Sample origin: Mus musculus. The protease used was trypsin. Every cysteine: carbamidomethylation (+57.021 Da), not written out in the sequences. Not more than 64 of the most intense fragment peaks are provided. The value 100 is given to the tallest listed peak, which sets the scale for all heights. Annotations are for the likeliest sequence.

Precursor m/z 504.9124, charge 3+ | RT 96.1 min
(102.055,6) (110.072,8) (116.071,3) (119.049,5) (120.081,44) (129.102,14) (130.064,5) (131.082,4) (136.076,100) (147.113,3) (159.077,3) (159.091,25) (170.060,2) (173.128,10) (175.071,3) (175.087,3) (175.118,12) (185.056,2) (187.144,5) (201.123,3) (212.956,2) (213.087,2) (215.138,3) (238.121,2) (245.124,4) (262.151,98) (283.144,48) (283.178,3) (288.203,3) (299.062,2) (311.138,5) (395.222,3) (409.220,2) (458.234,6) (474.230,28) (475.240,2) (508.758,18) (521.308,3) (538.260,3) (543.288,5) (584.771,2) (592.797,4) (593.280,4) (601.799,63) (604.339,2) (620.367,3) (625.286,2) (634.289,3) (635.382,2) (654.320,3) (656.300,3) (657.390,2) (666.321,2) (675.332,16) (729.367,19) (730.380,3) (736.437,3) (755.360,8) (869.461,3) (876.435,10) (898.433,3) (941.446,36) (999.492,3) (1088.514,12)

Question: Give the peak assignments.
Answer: 175.118 y1 +R, 262.151 y2 +S, 474.230 y4 +PD, 458.234 y8++, 508.758 y9++ +T, 601.799 y10++ +W, 675.332 y11++ +F, 311.138 b2 +YF, 245.124 y2-NH3, 898.433 y8-NH3, 999.492 y9-NH3, 592.797 y10-H2O++, 593.280 y10-NH3++, 666.321 y11-H2O++, 283.144 a2, 131.082 int(TG-CO), 159.077 int(TG), 213.087 int(DP), 120.081 imm. F, 136.076 imm. Y, 159.091 imm. W

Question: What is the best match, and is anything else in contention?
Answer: YFWTGLRDPDSR (99%)